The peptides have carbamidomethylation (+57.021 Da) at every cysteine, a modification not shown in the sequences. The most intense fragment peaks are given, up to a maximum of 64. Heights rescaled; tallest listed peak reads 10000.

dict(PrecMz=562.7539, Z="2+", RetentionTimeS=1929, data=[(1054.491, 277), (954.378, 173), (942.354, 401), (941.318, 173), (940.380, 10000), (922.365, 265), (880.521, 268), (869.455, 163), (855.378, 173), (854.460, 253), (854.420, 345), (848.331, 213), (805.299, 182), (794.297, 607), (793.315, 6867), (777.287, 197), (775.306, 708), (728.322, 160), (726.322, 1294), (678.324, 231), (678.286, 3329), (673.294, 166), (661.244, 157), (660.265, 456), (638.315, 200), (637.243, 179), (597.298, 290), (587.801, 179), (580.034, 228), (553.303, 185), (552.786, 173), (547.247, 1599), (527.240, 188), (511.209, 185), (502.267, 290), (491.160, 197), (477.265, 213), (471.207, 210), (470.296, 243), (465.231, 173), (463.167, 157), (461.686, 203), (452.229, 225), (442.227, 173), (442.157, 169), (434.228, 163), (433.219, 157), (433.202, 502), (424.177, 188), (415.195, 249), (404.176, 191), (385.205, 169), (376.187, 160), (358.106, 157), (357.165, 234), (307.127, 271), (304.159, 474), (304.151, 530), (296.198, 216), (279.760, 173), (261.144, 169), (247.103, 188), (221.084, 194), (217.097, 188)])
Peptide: ALFDMNEER
Probability: 0.99
PTMs: none | Molecular formula: C47H73N13O17S | Calculated monoisotopic mass: 1123.4968 Da | Share of listed intensity explained: 67% | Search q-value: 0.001 | From protein: 3-hydroxyacyl CoA dehydrogenase (CCNA_00123, A0A0H3C4J0) | Position in protein: 34-42 | Protein's organism: Caulobacter vibrioides | Precursor neutral mass: 1123.493 Da | Residues the ladder does not order: E8-R9
Peak annotations:
304.159  y2+
433.202  y3+
547.247  y4+
678.286  y5+
793.315  y6+
940.380  y7+
527.240  y8++
415.195  y3-H2O+
660.265  y5-H2O+
775.306  y6-H2O+
922.365  y7-H2O+
461.686  y7-H2O++
376.187  LFD internal

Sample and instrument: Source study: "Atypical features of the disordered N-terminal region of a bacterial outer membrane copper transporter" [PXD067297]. Species: Caulobacter vibrioides NA1000. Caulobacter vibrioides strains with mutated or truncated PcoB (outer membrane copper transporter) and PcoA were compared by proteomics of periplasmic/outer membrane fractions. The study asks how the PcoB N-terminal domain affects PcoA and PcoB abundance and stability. Recorded for this sample: strain: NA1000; medium: PYE. Peptides were generated by digestion with trypsin. Recorded on timsTOF Pro.